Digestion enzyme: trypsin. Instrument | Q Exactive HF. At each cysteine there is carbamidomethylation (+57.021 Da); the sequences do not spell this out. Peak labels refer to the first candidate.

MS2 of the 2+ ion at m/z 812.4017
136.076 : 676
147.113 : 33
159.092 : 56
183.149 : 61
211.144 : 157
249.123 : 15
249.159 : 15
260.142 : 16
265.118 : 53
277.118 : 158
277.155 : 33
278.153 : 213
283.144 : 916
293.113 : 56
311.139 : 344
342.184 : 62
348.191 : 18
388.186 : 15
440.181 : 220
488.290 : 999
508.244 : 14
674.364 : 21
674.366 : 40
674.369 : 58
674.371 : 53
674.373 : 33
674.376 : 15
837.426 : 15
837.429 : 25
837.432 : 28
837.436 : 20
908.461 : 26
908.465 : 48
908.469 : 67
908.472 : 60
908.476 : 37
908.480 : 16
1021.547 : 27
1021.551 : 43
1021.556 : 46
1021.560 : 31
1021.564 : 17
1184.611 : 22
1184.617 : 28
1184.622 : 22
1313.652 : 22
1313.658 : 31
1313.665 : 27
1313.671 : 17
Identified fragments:
136.076 immonium Y
147.113 y1+
159.092 immonium W
183.149 internal PL-CO
211.144 internal PL
249.123 internal FE-CO
249.159 internal YL-CO
260.142 y2-H2O+
265.118 internal EY-CO
277.118 internal FE
277.155 internal YL
278.153 y2+
283.144 a2+
293.113 internal EY
311.139 b2+
342.184 internal PLM
348.191 internal YLA
440.181 b3+
488.290 y4+
674.369 y5+
837.432 y6+
908.469 y7+
1021.556 y8+
1184.617 y9+
1313.658 y10+
Suggested sequence: YFEYLAYWPLMK
Confidence in the match: 99%
PTMs: none
Theoretical neutral mass: 1622.7843 Da
Precursor neutral mass: 1622.789 Da